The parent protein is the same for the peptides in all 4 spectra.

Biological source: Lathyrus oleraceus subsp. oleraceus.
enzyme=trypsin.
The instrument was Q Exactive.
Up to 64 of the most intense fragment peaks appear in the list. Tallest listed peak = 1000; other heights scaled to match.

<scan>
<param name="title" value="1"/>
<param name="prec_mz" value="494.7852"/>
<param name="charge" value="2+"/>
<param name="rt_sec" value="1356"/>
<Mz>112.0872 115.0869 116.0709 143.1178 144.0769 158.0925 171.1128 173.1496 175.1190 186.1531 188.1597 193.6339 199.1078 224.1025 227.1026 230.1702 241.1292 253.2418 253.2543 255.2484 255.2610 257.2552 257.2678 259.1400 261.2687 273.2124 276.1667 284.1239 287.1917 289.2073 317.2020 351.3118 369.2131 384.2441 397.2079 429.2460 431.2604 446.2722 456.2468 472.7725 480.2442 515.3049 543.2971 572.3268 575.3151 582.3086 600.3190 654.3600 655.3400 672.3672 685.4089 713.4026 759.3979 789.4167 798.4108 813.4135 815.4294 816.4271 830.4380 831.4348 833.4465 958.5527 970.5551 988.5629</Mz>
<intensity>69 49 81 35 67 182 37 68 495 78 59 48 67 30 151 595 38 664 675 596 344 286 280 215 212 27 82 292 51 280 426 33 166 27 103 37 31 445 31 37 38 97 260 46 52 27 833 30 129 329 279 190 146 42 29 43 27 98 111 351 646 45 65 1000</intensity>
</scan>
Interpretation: [TMT6plex]-SPEGITR
Confidence: very strong, 99%
Other candidates: -
Fragment matches:
175.1190 y1
276.1667 y2
446.2722 y4
575.3151 y5
672.3672 y6
317.2020 b1
543.2971 b3
600.3190 b4
713.4026 b5
158.0925 y1-NH3
259.1400 y2-NH3
429.2460 y4-NH3
654.3600 y6-H2O
655.3400 y6-NH3
582.3086 b4-H2O
289.2073 a1
515.3049 a3
572.3268 a4
685.4089 a5
988.5629 precursor
284.1239 internal PEG
397.2079 internal PEGI
112.0872 imm(R-NH3)
230.1702 whole tag

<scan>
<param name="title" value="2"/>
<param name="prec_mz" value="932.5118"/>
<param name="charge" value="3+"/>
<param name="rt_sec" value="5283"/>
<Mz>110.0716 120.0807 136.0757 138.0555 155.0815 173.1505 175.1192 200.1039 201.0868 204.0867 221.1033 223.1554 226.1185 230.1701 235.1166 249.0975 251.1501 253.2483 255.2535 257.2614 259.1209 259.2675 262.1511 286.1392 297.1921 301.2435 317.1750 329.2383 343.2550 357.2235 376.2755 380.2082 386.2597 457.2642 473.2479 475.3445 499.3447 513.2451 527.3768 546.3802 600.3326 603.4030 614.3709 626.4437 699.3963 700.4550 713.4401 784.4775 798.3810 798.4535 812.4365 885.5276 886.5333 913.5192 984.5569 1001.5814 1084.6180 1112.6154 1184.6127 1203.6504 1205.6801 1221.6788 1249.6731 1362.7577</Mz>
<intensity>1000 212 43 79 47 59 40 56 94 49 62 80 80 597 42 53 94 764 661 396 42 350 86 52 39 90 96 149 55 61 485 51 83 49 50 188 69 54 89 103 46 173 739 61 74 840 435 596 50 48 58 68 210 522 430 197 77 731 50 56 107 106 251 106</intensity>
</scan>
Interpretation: [TMT6plex]-VGLDVAEAQHLFDGLDWPGAVK[TMT6plex]
Confidence: very strong, 99%
Other candidates: -
Fragment matches:
376.2755 y1
475.3445 y2
546.3802 y3
603.4030 y4
700.4550 y5
886.5333 y6
329.2383 b1
386.2597 b2
499.3447 b3
614.3709 b4
713.4401 b5
784.4775 b6
913.5192 b7
984.5569 b8
1112.6154 b9
1249.6731 b10
1362.7577 b11
301.2435 a1
885.5276 a7
1084.6180 a9
1221.6788 a10
155.0815 internal PG
200.1039 internal AQ
201.0868 internal AE
223.1554 internal HL-CO
226.1185 internal PGA
251.1501 internal HL
286.1392 internal GLD
513.2451 internal HLFD
110.0716 imm(H)
120.0807 imm(F)
230.1701 whole tag

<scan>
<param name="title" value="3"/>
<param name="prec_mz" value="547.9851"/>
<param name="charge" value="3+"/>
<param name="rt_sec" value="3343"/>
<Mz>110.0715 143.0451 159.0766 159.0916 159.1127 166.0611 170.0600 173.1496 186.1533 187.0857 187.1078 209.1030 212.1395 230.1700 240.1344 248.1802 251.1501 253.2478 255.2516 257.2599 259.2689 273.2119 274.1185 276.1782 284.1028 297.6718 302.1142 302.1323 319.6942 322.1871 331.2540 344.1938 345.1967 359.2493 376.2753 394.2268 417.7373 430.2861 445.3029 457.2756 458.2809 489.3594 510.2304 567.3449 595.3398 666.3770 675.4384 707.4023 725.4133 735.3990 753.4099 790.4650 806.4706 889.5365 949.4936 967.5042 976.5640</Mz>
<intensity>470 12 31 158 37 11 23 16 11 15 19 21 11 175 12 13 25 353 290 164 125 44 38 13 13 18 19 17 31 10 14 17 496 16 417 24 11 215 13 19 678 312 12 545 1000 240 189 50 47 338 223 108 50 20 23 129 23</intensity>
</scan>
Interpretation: [TMT6plex]-DIHASVDWLK[TMT6plex]
Confidence: very strong, 99%
Other candidates: -
Fragment matches:
376.2753 y1
489.3594 y2
675.4384 y3
790.4650 y4
889.5365 y5
976.5640 y6
345.1967 b1
458.2809 b2
595.3398 b3
666.3770 b4
753.4099 b5
967.5042 b7
359.2493 y1-NH3
735.3990 b5-H2O
417.7373 b6-H2O^2
949.4936 b7-H2O
430.2861 a2
567.3449 a3
725.4133 a5
159.0766 internal AS
159.1127 internal SV-CO
187.1078 internal SV
209.1030 internal HA
251.1501 internal IH
274.1185 internal DW-CO
302.1142 internal DW
302.1323 internal SVD
322.1871 internal IHA
110.0715 imm(H)
159.0916 imm(W)
230.1700 whole tag

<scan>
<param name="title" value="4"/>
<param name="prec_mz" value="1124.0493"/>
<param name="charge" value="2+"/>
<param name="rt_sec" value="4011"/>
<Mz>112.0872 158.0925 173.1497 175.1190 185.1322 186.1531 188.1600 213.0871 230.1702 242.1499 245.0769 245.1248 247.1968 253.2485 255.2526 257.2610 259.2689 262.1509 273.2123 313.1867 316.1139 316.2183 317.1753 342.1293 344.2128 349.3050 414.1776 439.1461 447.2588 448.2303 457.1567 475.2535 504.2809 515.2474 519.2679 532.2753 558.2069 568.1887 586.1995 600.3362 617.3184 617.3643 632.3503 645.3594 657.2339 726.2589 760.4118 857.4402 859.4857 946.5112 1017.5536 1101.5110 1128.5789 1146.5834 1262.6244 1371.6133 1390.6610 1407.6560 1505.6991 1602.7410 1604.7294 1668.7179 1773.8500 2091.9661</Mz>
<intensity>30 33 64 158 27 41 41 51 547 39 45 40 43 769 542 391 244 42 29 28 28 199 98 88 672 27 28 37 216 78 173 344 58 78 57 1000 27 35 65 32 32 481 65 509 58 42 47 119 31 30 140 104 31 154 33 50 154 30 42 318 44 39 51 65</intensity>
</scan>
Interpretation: [TMT6plex]-NMGLPDEDEASVQLAWSR
Confidence: very strong, 99%
Other candidates: -
Fragment matches:
175.1190 y1
262.1509 y2
448.2303 y3
519.2679 y4
632.3503 y5
760.4118 y6
859.4857 y7
946.5112 y8
1017.5536 y9
1146.5834 y10
1390.6610 y12
1505.6991 y13
1602.7410 y14
344.2128 b1
475.2535 b2
532.2753 b3
645.3594 b4
857.4402 b6
1101.5110 b8
158.0925 y1-NH3
245.1248 y2-NH3
1128.5789 y10-H2O
515.2474 b3-NH3
316.2183 a1
447.2588 a2
504.2809 a3
617.3643 a4
213.0871 internal PD
242.1499 internal QL
245.0769 internal DE
313.1867 internal QLA
316.1139 internal DEA
342.1293 internal PDE
457.1567 internal PDED
586.1995 internal PDEDE
657.2339 internal PDEDEA
112.0872 imm(R-NH3)
230.1702 whole tag

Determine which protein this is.
Dienelactone hydrolase domain-containing protein (KIW84_075466, A0A9D4VWR4, Pisum sativum).

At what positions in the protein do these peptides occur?
VGLDVAEAQHLFDGLDWPGAVK (104-125), DIHASVDWLK (126-135), SPEGITR (237-243), NMGLPDEDEASVQLAWSR (246-263).

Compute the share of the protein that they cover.
21% coverage, from 57 of 274 residues.